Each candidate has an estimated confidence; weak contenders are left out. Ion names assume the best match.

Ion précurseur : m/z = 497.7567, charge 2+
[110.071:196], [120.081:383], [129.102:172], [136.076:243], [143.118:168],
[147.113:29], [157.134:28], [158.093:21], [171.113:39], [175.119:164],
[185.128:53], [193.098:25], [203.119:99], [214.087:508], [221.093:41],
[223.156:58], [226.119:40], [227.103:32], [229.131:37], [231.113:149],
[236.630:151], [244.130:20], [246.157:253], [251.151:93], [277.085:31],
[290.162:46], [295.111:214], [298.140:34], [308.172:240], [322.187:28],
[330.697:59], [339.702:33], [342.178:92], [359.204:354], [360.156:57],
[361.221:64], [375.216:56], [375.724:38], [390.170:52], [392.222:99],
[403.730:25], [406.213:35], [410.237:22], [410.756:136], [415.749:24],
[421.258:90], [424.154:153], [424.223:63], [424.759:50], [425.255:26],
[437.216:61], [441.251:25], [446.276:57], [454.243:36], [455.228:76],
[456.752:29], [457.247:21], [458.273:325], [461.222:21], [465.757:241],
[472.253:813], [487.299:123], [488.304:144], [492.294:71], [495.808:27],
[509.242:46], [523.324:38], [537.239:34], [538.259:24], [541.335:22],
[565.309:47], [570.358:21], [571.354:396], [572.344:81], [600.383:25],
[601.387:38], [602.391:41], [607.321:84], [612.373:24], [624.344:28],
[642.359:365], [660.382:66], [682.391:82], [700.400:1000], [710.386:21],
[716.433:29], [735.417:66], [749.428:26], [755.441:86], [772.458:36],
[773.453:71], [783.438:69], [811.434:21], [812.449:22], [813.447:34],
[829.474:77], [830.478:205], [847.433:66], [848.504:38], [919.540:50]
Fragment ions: 120.08 [imm. F], 158.09 [y(1)-NH3], 175.12 [y(1)], 231.11 [b(2)-CH4SO], 295.11 [b(2)], 342.18 [y(3)-NH3], 359.20 [y(3)], 360.16 [b(3)-CH4SO], 390.17 [internal M(ox)EI], 392.22 [y(7)-CH4SO^2], 424.15 [b(3)], 424.22 [y(7)^2], 441.25 [y(4)-NH3], 458.27 [y(4)], 465.76 [prec-CH4SO^2], 509.24 [a(4)], 537.24 [b(4)], 571.35 [y(5)], 682.39 [y(6)-H2O], 700.40 [y(6)], 783.44 [y(7)-CH4SO], 847.43 [y(7)]
Likeliest peptide: FM(ox)EIVPSR
Confidence in the match: 0.99
PTMs: oxidation on M2
Elemental formula: C44H71N11O13S
Monoisotopic mass: 993.4954 Da
Share of listed intensity explained: 39%
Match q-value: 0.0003
Source protein: Small ribosomal subunit protein uS19 (rps19, Q6LX07)
Protein positions: 49-56
Taxon: Methanococcus maripaludis
Observed mass: 993.499 Da
Likely interfering peptide: AVHLADKLAVPEAR/3 at m/z 497.29, with 171.11 [b(2)], 246.16 [y(2)], 308.17 [b(3)], 421.26 [b(4)], 472.25 [y(4)], 492.29 [b(5)], 607.32 [b(6)], 642.36 [y(6)], 735.42 [b(7)], 755.44 [y(7)], 848.50 [b(8)], 919.54 [b(9)]

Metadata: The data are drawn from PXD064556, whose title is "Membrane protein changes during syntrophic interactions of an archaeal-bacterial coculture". The study's record names Nitratidesulfovibrio vulgaris str. Hildenborough and Methanococcus maripaludis S2. The sample: treatment: monoculture; material: whole cells; medium: CCMA medium, anaerobic, 37 °C; time: stationary phase. Enzyme used for proteolysis: trypsin. Tandem mass spectra were obtained on Orbitrap Exploris 480 by means of HCD fragmentation.